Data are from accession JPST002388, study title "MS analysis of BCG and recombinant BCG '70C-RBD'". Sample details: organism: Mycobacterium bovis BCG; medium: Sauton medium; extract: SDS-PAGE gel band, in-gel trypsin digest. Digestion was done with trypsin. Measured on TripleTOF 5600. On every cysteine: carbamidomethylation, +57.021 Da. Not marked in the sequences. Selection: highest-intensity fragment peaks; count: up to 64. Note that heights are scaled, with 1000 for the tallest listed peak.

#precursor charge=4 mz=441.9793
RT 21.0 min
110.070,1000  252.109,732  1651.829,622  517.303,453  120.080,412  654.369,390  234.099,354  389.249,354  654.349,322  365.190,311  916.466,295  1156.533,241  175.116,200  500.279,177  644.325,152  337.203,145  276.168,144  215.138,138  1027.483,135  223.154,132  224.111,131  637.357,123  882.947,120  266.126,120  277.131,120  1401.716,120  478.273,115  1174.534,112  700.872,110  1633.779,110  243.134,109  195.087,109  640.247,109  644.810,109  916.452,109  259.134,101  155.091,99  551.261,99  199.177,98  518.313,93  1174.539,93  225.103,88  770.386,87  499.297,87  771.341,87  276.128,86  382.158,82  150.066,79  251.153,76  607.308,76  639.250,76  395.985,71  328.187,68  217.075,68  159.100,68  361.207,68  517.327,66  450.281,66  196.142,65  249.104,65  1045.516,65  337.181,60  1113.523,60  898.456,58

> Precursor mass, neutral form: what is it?
Result 1763.888 Da; calc: (m/z − 1.00728) × 4.

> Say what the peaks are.
110.070 [imm(H)], 120.080 [imm(F)], 175.116 [y1], 195.087 [GH internal], 215.138 [LT internal], 223.154 [HL-CO internal], 243.134 [LE internal], 251.153 [HL internal], 252.109 [GGH internal], 266.126 [HQ internal], 276.168 [y2], 365.190 [b4], 389.249 [y3], 450.281 [a5], 478.273 [b5], 499.297 [y4-H2O], 500.279 [y4-NH3], 517.303 [y4], 644.325 [y10²⁺], 654.369 [y5], 700.872 [y11²⁺], 898.456 [y7-H2O], 916.466 [y7], 1027.483 [y8-H2O], 1045.516 [y8], 1156.533 [y9-H2O], 1174.539 [y9], 1633.779 [y14-H2O], 1651.829 [y14]

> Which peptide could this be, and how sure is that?
IGGHLLEEFDHQLTR
Confidence: firm, 99%
Runners-up: none found